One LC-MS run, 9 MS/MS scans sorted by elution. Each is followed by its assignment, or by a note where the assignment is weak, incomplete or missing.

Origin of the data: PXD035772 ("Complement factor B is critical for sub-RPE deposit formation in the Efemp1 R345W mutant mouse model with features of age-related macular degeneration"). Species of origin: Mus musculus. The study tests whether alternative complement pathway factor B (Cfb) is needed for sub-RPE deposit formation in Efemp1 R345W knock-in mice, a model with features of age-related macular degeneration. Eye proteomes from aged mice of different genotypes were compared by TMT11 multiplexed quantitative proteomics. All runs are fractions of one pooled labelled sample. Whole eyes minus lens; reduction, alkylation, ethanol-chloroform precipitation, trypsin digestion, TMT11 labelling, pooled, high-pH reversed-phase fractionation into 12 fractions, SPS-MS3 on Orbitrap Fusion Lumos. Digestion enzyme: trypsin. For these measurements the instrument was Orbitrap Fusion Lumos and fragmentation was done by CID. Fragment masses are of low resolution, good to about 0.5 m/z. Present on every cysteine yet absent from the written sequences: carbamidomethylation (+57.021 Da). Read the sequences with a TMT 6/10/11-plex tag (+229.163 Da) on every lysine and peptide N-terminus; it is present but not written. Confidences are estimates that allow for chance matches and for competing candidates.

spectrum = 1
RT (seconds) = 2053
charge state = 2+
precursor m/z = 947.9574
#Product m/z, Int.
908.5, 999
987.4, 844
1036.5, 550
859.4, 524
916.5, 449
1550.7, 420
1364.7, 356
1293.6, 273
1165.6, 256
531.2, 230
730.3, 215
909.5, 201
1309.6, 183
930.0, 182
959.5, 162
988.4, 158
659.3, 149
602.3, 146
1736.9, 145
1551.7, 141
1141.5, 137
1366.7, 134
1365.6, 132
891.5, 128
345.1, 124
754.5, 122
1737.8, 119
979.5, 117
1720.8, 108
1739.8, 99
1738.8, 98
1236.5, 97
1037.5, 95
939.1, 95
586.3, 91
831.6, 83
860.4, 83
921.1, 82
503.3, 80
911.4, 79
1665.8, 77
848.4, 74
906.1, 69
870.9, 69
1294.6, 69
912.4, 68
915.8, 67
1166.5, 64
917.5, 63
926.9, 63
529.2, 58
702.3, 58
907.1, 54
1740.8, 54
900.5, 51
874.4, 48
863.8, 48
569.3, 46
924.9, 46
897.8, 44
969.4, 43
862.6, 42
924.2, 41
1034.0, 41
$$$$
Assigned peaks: 529.2 is y5, 586.3 is y6 +G, 754.5 is y8 +PA, 908.5 is y10 +PG, 979.5 is y11 +A, 1036.5 is y12 +G, 1165.6 is y13 +Q[+0.9840], 1236.5 is y14 +A, 1293.6 is y15 +G, 1364.7 is y16 +A, 1550.7 is y18 +GE, 345.1 is b1 +D, 531.2 is b3 +GE, 602.3 is b4 +A, 659.3 is b5 +G, 730.3 is b6 +A, 859.4 is b7 +Q[+0.9840], 916.5 is b8 +G, 987.4 is b9 +A, 1141.5 is b11 +PG, 1309.6 is b13 +PA, 1366.7 is b14 +G, 1720.8 is b18, 569.3 is y6-17, 891.5 is y10-17, 969.4 is b9-18, 503.3 is a3, 702.3 is a6, 959.5 is a9, 939.1 is precursor-18^2, 860.4 is b7 13C, 909.5 is y10 13C, 917.5 is b8 13C, 988.4 is b9 13C, 1037.5 is y12 13C, 1166.5 is y13 13C, 1294.6 is y15 13C, 1365.6 is y16 13C, 1551.7 is y18 13C
ID: DGEAGAQ[+0.9840]GAPGPAGPAGER (secure)
Modified residues: deamidation on Q7
Calculated mass: 1893.9020 Da
Bond coverage: 12 of 18
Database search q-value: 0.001

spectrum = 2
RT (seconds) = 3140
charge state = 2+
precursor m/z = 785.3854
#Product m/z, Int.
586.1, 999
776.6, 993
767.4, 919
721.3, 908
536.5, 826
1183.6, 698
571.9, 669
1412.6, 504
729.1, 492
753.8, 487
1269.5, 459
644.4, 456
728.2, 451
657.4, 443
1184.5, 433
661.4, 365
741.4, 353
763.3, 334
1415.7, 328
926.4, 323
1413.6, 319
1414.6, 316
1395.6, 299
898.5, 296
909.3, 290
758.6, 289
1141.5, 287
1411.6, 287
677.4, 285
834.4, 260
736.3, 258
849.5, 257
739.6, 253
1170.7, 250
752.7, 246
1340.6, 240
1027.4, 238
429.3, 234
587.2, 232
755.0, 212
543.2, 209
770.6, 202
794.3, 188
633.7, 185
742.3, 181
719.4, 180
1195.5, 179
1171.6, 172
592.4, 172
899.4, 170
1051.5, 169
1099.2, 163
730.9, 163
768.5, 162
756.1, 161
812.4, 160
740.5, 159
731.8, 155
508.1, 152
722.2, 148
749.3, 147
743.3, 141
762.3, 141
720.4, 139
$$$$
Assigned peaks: 736.3 is y7, 926.4 is y8 +W[+3.9949], 1027.4 is y9 +T, 1141.5 is y10 +N, 1269.5 is y11 +Q, 429.3 is b2 +AQ, 543.2 is b3 +N, 644.4 is b4 +T, 834.4 is b5 +W[+3.9949], 1051.5 is b7 +GC, 1195.5 is b9 +GS, 1395.6 is b11 +SL, 909.3 is y8-17, 776.6 is precursor-18^2
ID: AQNTW[+3.9949]GCGSSLR (probable)
Modified residues: oxidation to kynurenine on W5
Calculated mass: 1568.7568 Da
Bond coverage: 8 of 11
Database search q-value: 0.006

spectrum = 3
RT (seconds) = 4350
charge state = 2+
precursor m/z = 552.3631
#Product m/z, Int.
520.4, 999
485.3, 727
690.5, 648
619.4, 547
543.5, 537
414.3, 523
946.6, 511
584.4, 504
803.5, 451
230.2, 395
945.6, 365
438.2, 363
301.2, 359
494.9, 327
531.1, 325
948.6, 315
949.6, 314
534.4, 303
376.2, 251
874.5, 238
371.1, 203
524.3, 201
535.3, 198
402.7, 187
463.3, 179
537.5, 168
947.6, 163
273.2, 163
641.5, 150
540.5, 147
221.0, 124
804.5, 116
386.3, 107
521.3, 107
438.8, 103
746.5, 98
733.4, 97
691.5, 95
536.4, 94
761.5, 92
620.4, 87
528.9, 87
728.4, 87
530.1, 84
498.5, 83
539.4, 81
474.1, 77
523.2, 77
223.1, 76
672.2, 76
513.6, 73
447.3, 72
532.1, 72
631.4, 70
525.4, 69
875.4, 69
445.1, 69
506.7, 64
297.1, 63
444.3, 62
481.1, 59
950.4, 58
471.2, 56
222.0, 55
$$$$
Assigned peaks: 376.2 is y1 +K, 463.3 is y2 +S, 520.4 is y3 +G, 619.4 is y4 +V, 690.5 is y5 +A, 803.5 is y6 +L, 301.2 is b1 +A, 414.3 is b2 +L, 485.3 is b3 +A, 584.4 is b4 +V, 641.5 is b5 +G, 728.4 is b6 +S, 273.2 is a1, 386.3 is a2, 543.5 is precursor-18^2, 521.3 is y3 13C, 620.4 is y4 13C, 691.5 is y5 13C, 804.5 is y6 13C
ID: ALAVGSK (secure)
Modified residues: only the fixed ones
Calculated mass: 1102.7116 Da
Bond coverage: 6 of 6
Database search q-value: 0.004

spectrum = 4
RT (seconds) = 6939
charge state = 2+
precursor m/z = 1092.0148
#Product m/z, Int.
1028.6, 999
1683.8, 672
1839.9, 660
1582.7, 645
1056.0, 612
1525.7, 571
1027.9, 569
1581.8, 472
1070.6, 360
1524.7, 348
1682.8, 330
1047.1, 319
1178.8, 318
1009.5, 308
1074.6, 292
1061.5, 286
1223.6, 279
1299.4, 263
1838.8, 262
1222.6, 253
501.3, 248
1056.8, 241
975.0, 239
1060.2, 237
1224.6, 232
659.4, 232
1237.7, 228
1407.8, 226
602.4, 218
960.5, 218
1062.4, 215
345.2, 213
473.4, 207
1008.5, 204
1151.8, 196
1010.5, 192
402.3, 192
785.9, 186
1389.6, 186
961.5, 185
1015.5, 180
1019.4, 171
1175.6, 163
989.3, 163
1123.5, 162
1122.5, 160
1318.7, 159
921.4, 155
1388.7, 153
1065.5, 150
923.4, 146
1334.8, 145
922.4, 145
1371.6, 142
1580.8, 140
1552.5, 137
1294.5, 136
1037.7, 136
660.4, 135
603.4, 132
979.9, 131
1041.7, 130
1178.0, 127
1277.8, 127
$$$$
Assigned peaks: 921.4 is y8, 1008.5 is y9 +S, 1222.6 is y11 +TL, 1580.8 is y15, 345.2 is b1 +D, 402.3 is b2 +G, 501.3 is b3 +V, 602.4 is b4 +T, 659.4 is b5 +G, 960.5 is b8 +PGF, 1061.5 is b9 +T, 1318.7 is b12 +LSG, 473.4 is a3, 1062.4 is b9 13C
ID: DGVTGPGFTLSGSCCQGPR as its M+1 isotope (uncertain); or DGVTGPGFTLSGSCCQ[+0.9840]GPR (outside chance)

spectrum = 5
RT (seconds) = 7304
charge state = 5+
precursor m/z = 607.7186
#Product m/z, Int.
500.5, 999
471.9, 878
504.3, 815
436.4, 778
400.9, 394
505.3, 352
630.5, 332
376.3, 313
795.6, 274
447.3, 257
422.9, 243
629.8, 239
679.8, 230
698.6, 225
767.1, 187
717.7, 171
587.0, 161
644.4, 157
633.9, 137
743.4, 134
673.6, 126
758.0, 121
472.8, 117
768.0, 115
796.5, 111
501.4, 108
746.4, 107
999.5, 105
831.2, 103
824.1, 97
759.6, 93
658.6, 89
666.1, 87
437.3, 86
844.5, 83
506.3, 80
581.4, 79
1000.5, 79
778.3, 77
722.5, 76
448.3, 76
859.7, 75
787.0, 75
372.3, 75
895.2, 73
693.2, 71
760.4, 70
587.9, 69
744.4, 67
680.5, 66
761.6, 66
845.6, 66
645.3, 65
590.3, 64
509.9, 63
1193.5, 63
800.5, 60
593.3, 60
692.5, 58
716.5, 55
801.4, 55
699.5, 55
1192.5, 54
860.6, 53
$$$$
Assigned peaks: 376.3 is y1 +K, 447.3 is y2 +A, 504.3 is y3 +G, 844.5 is y7, 422.9 is y7^2, 581.4 is y10^2 +P[+15.9949]GF, 629.8 is y11^2 +P, 658.6 is y12^2 +G, 644.4 is b5, 743.4 is b6 +V, 800.5 is b7 +G, 400.9 is b7^2, 436.4 is b8^2 +A, 471.9 is b9^2 +A, 999.5 is b10 +G, 500.5 is b10^2, 633.9 is b13^2 +PP[+15.9949]G, 1192.5 is b12-17, 448.3 is y2 13C, 505.3 is y3 13C, 645.3 is b5 13C, 744.4 is b6 13C, 1000.5 is b10 13C
ID: GNDGAVGAAGPP[+15.9949]GPTGPTGPP[+15.9949]GFP[+15.9949]GAVGAK (outside chance)

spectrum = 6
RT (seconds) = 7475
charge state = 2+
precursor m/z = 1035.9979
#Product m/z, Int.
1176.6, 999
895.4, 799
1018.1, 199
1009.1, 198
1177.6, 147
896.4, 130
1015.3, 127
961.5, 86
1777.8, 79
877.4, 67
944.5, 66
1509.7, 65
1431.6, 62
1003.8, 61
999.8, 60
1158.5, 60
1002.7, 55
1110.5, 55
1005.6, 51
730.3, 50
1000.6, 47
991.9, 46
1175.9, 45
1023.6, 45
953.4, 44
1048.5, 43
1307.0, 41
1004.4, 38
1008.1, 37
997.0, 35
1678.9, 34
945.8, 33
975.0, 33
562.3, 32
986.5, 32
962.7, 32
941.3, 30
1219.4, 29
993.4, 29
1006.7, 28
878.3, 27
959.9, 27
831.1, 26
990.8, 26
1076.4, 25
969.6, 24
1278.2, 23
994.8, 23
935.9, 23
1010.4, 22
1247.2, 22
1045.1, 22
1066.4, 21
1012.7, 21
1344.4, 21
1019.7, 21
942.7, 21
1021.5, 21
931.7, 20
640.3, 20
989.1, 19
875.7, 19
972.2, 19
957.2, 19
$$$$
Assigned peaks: 640.3 is y5, 895.4 is y8 +PGT, 1023.6 is y9 +Q, 1110.5 is y10 +S, 1509.7 is y14, 562.3 is b4, 961.5 is b8, 1048.5 is b9 +S, 1176.6 is b10 +Q, 1431.6 is b13 +PGT, 1678.9 is b15 +GW[+3.9949], 1777.8 is b16 +V, 877.4 is y8-18, 1005.6 is y9-18, 944.5 is b8-17, 1158.5 is b10-18, 878.3 is y8-18 13C, 896.4 is y8 13C, 962.7 is b8 13C, 1006.7 is y9-18 13C, 1177.6 is b10 13C
ID: STGSPSSQSQPGTGW[+3.9949]VQF (uncertain)

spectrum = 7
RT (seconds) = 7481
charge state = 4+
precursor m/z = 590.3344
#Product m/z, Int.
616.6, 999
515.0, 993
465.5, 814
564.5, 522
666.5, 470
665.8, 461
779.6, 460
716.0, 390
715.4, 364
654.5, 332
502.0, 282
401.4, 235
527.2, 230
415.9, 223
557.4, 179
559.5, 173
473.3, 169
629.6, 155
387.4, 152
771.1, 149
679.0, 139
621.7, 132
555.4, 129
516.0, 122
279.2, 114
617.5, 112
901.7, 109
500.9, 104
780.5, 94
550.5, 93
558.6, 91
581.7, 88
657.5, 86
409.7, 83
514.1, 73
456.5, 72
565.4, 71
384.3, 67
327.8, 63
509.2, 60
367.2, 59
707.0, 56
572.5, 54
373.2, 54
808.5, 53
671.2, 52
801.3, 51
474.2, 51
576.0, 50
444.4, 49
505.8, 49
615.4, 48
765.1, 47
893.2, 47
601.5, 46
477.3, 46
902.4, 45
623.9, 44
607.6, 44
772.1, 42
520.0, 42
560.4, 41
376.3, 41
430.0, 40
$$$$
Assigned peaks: 376.3 is y1 +K, 473.3 is y2 +P, 415.9 is y3^2 +K, 502.0 is y5^2 +GD, 559.5 is y6^2 +D, 616.6 is y7^2 +N, 665.8 is y8^2 +V, 715.4 is y9^2 +V, 779.6 is y10^2 +Q, 901.7 is y12^2 +PF, 367.2 is b1 +H, 557.4 is b2 +W[+3.9949], 279.2 is b2^2, 654.5 is b3 +P, 801.3 is b4 +F, 401.4 is b4^2, 465.5 is b5^2 +Q, 515.0 is b6^2 +V, 564.5 is b7^2 +V, 621.7 is b8^2 +N, 679.0 is b9^2 +D, 765.1 is b11^2 +GD, 629.6 is b12^3 +K, 555.4 is b7-18^2, 474.2 is y2 13C
ID: HW[+3.9949]PFQVVNDGDKPK (probable)
Modified residues: oxidation to kynurenine on W2
Calculated mass: 2357.3101 Da
Bond coverage: 12 of 13
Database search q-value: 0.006

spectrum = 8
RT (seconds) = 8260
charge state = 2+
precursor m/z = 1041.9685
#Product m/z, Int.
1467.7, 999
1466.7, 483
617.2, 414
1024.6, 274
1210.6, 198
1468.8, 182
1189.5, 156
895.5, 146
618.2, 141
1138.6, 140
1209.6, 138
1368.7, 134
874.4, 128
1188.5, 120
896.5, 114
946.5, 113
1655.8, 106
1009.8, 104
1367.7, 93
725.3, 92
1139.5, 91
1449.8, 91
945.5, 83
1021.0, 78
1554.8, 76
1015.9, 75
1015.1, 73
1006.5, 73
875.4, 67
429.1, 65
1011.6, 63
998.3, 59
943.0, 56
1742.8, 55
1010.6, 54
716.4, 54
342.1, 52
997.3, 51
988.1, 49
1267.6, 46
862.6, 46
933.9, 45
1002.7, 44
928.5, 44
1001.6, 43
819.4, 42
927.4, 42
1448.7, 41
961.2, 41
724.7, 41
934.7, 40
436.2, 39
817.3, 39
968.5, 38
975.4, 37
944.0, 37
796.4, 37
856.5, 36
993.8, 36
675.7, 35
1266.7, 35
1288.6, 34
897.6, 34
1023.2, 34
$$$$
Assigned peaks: 342.1 is y2 +CY, 429.1 is y3 +S, 617.2 is y5 +ST, 716.4 is y6 +V, 817.3 is y7 +T, 874.4 is y8 +G, 945.5 is y9 +A, 1188.5 is y11 +NE, 725.3 is b4, 796.4 is b5 +A, 895.5 is b6 +V, 1138.6 is b8 +NE, 1209.6 is b9 +A, 1266.7 is b10 +G, 1367.7 is b11 +T, 1466.7 is b12 +V, 856.5 is y8-18, 927.4 is y9-18, 1448.7 is b12-18, 1449.8 is b12-17, 618.2 is y5 13C, 875.4 is y8 13C, 1139.5 is b8 13C
ID: FTCSAVNEAGTVSTSCY (secure)
Modified residues: only the fixed ones
Calculated mass: 2081.9237 Da
Bond coverage: 10 of 16
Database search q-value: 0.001

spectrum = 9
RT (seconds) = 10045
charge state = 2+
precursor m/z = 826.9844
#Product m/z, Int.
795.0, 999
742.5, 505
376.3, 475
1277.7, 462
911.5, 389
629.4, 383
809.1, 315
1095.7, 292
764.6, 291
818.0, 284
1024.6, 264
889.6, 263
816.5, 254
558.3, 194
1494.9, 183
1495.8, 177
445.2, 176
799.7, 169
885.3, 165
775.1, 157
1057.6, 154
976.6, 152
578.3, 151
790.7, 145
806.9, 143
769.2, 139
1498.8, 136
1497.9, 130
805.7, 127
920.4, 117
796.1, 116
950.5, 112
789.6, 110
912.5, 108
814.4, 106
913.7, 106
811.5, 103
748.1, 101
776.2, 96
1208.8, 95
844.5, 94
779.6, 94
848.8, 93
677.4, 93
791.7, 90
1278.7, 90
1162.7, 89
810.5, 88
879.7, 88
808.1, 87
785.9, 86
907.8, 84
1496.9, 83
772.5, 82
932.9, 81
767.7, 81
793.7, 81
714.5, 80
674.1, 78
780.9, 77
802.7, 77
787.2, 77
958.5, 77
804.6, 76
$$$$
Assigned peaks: 376.3 is y1 +K, 578.3 is y3 +SD, 677.4 is y4 +V, 764.6 is y5 +S, 911.5 is y6 +F, 1024.6 is y7 +L, 1095.7 is y8 +A, 1208.8 is y9 +L, 445.2 is b2 +SQ, 558.3 is b3 +L, 629.4 is b4 +A, 742.5 is b5 +L, 889.6 is b6 +F, 976.6 is b7 +S, 1162.7 is b9 +VS, 1277.7 is b10 +D, 958.5 is b7-18, 1057.6 is b8-18, 714.5 is a5, 818.0 is precursor-18^2, 912.5 is y6 13C, 1278.7 is b10 13C
ID: SQLALFSVSDK (secure)
Modified residues: only the fixed ones
Calculated mass: 1651.9551 Da
Bond coverage: 9 of 10
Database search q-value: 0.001